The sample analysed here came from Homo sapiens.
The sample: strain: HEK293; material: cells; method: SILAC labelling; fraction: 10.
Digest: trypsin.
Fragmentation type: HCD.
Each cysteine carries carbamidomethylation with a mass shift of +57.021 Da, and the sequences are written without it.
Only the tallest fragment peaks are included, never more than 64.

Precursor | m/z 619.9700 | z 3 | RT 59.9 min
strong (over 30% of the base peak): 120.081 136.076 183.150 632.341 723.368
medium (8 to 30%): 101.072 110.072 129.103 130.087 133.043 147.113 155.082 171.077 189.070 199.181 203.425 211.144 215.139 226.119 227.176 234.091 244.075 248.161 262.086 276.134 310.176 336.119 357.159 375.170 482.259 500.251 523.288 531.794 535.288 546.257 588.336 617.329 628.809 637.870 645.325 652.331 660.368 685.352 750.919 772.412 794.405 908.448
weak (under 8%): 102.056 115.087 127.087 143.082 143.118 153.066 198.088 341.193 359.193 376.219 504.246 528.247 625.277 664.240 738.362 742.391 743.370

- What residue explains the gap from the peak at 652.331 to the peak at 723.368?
  Spacing 71.037 -> alanine (A), residue mass 71.037.

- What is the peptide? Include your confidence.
  1) PLYGDVFGTNAAEFQTK | firm

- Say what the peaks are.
  immonium F 120.081
y6 723.368
immonium Y 136.076
a2 183.150
y5 652.331
b5 546.257
b6 645.325
y4 523.288
y1-18 129.103
b2 211.144
y1 147.113
y2 248.161
y7 794.405
y1-17 130.087
y8 908.448
a6 617.329
immonium Q 101.072
internal-FQ 276.134
internal-YGD 336.119
internal-AA 143.082
y3 376.219
b5-18 528.247
y3-17 359.193
immonium E 102.056
internal-AA-28 115.087

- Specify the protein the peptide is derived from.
  Splicing factor 3B subunit 2 (SF3B2, Q13435), residues 681 to 697.